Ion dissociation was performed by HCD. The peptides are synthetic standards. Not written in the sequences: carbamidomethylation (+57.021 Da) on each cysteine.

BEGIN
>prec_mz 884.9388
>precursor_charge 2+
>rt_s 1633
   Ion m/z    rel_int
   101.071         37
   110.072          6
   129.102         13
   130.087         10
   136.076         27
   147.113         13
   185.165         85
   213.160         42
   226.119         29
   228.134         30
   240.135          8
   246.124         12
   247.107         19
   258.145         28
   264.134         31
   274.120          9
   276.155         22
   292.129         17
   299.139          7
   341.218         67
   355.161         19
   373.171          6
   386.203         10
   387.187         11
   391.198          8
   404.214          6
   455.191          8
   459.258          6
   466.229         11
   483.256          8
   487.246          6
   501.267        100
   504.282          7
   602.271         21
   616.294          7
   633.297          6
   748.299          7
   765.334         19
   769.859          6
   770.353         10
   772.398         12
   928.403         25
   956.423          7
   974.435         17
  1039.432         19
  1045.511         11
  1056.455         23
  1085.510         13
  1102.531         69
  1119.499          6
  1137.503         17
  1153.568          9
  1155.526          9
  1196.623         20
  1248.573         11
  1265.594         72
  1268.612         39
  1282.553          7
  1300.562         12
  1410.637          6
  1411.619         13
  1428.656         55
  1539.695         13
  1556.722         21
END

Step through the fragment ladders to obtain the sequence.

Charge 2+ and m/z 884.9388 put the neutral mass of the precursor at 1767.863 Da.

y series | from C-terminus | start H2O + H+ (19.018):
y1 147.113: +128.095 = K
y2 276.155: +129.042 = E
y3 404.214: +128.059 = Q
y4 501.267: +97.053 = P
y5 616.294: +115.027 = D
y6 772.398: +156.104 = R
y8 1045.511: +273.113 = maybe C(+57.02) + L/I, or S + W; order not shown
y9 1102.531: +57.020 = G
y10 1265.594: +163.063 = Y
y11 1428.656: +163.062 = Y
y12 1556.722: +128.066 = Q
Going from the last y ion to the whole peptide (MH+): 212.15 = maybe L/I + V; order not shown

b ions, from the N-terminus, starting at a proton (1.007):
b2 213.160: +212.153 = maybe L/I + V; order not shown
b3 341.218: +128.058 = Q
b4 504.282: +163.064 = Y
b(n) 1268.612: +764.330 = a gap, left open

Putting the steps together: (212.153 Da)QYYG(273.113 Da)RDPQEK. This is not a full sequence.

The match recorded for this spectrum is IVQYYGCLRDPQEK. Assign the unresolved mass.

IV accounts for the 212.153 gap (calc. 212.152).
C(cam)L accounts for the 273.113 gap (calc. 273.115).
Calculated mass 1767.861 Da; observed 1767.863 Da.

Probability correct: 0.99
Assignments:
147.11: y1 +K
276.16: y2 +E
404.21: y3 +Q
501.27: y4 +P
616.29: y5 +D
772.40: y6 +R
1045.51: y8 +CL
1102.53: y9 +G
1265.59: y10 +Y
633.30: y10(2+)
1428.66: y11 +Y
1556.72: y12 +Q
213.16: b2 +IV
341.22: b3 +Q
504.28: b4 +Y
1268.61: b10
129.10: y1-H2O
130.09: y1-NH3
258.15: y2-H2O
386.20: y3-H2O
387.19: y3-NH3
483.26: y4-H2O
1085.51: y9-NH3
1248.57: y10-NH3
1410.64: y11-H2O
1539.70: y12-NH3
769.86: y12-H2O(2+)
770.35: y12-NH3(2+)
185.17: a2
226.12: internal PQ
228.13: internal VQ
264.13: internal QY-CO
274.12: internal CL
292.13: internal QY
355.16: internal PQE
391.20: internal VQY
455.19: internal QYY
487.25: internal GCLR
101.07: imm Q
136.08: imm Y